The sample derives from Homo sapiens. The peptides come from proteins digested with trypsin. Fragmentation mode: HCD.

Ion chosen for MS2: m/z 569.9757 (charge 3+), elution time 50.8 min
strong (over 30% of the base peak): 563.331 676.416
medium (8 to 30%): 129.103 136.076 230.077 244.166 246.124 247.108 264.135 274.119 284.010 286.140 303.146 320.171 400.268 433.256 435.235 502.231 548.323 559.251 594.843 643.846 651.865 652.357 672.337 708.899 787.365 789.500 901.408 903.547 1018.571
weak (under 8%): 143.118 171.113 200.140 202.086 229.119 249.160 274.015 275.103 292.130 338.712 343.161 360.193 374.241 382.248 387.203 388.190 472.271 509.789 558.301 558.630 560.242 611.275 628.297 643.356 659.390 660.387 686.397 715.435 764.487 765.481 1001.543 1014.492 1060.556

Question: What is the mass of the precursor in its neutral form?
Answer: Neutral mass = 3 × (m/z − 1.00728) = 1706.905 Da.

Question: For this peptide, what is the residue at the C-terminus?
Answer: Residue: lysine (K).

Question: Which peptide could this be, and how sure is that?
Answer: QYIDGLN[Deamidated]NLIYRPK (probable)

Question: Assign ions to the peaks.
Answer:
- 244.166: y2+
- 400.268: y3+
- 563.331: y4+
- 676.416: y5+
- 338.712: y5++
- 789.500: y6+
- 903.547: y7+
- 1018.571: y8+
- 509.789: y8++
- 594.843: y10++
- 652.357: y11++
- 708.899: y12++
- 292.130: b2+
- 129.103: y1-H2O+
- 659.390: y5-NH3+
- 1001.543: y8-NH3+
- 643.356: y11-H2O++
- 643.846: y11-NH3++
- 274.119: b2-H2O+
- 275.103: b2-NH3+
- 387.203: b3-H2O+
- 388.190: b3-NH3+
- 502.231: b4-H2O+
- 559.251: b5-H2O+
- 560.242: b5-NH3+
- 672.337: b6-H2O+
- 787.365: b7-H2O+
- 901.408: b8-H2O+
- 1014.492: b9-H2O+
- 264.135: a2+
- 143.118: int. GL-CO
- 171.113: int. GL
- 229.119: int. ID
- 230.077: int. N[Deamidated]N
- 286.140: int. IDG
- 320.171: int. YR
- 343.161: int. LN[Deamidated]N
- 433.256: int. IYR
- 136.076: Y immonium

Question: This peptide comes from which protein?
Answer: Beta-1,4-galactosyltransferase 6 (B4GALT6, Q9UBX8), residues 345 to 358.

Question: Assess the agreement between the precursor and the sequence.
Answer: That is an error of +3.6 ppm, since the calculated m/z is 569.9737.

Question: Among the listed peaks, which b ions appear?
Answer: b2.